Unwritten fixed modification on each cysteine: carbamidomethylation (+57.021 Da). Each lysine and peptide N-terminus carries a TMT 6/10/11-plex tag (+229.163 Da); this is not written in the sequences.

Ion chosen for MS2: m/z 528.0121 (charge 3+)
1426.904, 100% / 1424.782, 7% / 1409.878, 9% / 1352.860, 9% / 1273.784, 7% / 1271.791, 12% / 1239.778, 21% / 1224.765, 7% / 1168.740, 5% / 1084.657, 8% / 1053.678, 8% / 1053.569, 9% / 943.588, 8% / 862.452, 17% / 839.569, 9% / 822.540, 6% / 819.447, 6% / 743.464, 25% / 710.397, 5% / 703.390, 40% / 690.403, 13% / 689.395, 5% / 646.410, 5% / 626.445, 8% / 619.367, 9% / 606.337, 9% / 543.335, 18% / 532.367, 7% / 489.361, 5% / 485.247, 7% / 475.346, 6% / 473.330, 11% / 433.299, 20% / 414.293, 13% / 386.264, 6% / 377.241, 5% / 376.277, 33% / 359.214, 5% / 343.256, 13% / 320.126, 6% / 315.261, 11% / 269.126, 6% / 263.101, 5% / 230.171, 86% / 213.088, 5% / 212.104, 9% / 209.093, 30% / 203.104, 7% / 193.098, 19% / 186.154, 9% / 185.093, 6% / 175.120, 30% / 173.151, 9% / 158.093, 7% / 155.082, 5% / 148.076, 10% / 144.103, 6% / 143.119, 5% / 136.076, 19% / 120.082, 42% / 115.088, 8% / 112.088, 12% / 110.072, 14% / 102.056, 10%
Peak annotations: 376.277 -> y1, 433.299 -> y2, 532.367 -> y3, 646.410 -> y4, 743.464 -> y5, 1168.740 -> y9, 1239.778 -> y10, 343.256 -> b1, 414.293 -> b2, 626.445 -> b4, 839.569 -> b6, 822.540 -> b6-NH3, 315.261 -> a1, 112.088 -> immonium R-NH3, 230.171 -> intact tag
Peptide matches:
1) IAIVGRPNVGK (about even, 50%)
2) IALVGRPNVGK (about even, 50%)
The I/L forms fit the peaks equally well.
Precursor neutral mass: 1581.014 Da

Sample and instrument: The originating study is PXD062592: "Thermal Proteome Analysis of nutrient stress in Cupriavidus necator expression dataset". Sample source (organism): Cupriavidus necator H16. Recorded for this sample: strain: H16; material: cells. Protease: trypsin. Acquisition instrument: Q Exactive. Charge deconvolution was applied to those fragments whose charge was readable.